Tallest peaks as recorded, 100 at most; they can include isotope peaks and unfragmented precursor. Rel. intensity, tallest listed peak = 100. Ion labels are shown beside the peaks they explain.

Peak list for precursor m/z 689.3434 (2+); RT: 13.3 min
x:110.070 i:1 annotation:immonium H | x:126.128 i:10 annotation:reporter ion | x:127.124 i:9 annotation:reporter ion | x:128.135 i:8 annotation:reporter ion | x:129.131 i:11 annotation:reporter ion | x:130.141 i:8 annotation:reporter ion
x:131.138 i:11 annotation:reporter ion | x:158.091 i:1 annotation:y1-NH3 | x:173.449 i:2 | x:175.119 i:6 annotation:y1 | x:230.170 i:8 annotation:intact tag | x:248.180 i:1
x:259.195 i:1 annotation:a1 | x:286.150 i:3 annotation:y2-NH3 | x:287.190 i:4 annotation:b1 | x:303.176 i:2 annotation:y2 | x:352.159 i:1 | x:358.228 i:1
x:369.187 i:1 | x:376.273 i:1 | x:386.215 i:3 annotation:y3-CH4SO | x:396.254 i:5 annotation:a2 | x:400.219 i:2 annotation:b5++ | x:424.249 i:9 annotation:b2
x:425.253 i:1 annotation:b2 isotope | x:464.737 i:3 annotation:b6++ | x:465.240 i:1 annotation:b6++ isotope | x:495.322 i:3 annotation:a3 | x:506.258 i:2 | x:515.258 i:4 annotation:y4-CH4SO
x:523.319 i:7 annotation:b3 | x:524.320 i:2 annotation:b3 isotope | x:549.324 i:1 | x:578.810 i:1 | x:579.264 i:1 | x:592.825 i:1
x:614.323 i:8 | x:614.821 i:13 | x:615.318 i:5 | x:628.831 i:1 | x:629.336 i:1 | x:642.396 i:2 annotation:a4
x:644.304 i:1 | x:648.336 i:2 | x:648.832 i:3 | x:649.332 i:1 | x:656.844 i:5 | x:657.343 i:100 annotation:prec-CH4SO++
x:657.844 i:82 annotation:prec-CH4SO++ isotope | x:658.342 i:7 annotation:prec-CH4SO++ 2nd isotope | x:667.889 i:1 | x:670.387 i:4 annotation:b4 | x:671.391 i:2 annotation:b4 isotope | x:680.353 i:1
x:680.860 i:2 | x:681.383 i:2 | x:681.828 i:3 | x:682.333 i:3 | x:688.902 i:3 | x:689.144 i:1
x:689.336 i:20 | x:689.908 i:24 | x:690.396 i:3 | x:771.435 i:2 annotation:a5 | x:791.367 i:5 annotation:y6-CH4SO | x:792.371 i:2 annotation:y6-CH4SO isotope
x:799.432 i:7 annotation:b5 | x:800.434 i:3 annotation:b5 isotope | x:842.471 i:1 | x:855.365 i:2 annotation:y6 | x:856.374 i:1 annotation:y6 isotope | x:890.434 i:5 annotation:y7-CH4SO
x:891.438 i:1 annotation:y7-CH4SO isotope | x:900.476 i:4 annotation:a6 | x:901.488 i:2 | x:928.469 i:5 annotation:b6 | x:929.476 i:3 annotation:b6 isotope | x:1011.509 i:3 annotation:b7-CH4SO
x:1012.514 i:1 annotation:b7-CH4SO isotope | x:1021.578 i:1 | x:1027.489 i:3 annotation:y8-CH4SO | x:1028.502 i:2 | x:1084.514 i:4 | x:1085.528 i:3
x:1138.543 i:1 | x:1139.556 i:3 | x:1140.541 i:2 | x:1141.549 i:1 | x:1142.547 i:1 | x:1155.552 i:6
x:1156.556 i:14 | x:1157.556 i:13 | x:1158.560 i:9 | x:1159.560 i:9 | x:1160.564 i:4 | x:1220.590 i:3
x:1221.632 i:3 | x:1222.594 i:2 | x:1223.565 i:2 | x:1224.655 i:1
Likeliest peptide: (tmt)-GHVFEEM(ox)QR
P(correct): 0.99
Next best: -
Mods: a TMT 6/10/11-plex tag on the N-terminus and oxidation on M7
Chemical formula: C56[13C]4H93N16[15N]O18S
Calculated mass: 1376.6710 Da
Matched intensity: 64%
Backbone bonds with an ion: 8 of 8
Measured neutral mass: 1376.672 Da

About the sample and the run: organism=Arabidopsis thaliana. Experimental condition: material: seedling. The proteins had been digested by trypsin. Fragmentation was carried out by HCD, with Q Exactive as the instrument.